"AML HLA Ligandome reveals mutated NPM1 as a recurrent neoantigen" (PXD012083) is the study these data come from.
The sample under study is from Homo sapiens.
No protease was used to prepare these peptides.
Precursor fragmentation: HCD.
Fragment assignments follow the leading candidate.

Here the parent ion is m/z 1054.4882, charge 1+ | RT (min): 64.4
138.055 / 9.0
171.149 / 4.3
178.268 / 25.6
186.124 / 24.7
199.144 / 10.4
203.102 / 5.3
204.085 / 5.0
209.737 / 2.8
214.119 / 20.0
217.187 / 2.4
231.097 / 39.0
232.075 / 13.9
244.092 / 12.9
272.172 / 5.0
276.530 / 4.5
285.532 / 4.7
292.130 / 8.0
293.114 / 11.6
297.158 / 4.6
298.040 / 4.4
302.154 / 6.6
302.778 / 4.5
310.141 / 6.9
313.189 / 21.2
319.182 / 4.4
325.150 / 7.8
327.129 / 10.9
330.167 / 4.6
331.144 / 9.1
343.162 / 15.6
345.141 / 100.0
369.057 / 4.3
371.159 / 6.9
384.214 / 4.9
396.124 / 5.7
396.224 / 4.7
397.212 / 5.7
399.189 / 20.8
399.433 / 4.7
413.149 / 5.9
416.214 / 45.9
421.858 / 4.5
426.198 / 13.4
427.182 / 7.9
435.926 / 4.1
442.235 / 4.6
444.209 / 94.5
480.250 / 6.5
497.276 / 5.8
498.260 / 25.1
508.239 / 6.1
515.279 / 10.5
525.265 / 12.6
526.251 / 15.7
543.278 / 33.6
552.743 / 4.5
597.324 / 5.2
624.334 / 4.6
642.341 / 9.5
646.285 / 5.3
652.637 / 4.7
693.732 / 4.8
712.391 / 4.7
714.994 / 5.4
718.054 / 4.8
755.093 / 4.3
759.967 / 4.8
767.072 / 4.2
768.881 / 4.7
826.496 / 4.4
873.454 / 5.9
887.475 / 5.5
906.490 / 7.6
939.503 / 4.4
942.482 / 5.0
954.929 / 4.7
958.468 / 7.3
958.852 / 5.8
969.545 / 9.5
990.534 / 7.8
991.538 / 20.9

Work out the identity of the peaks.
203.102: a2, 231.097: b2, 292.130: y2-H2O, 302.154: internal-VVC, 310.141: y2, 313.189: internal-NVV, 325.150: internal-ENV-H2O, 331.144: internal-VCQ, 343.162: internal-ENV, 345.141: b3, 413.149: y3, 416.214: a4, 426.198: b4-H2O, 427.182: b4-NH3, 444.209: b4, 515.279: a5, 525.265: b5-H2O, 526.251: b5-NH3, 543.278: b5, 624.334: b6-H2O, 642.341: b6

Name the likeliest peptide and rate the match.
TENVVVCQY (0.99)

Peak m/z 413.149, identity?
m/z 413.149 represents y3, namely the last 3 residues (CQY), charge 1+.

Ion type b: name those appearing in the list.
b2, b3, b4, b5 and b6.

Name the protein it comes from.
Transcription initiation factor IIA subunit 1 (GTF2A1, P52655), residues 331 to 339.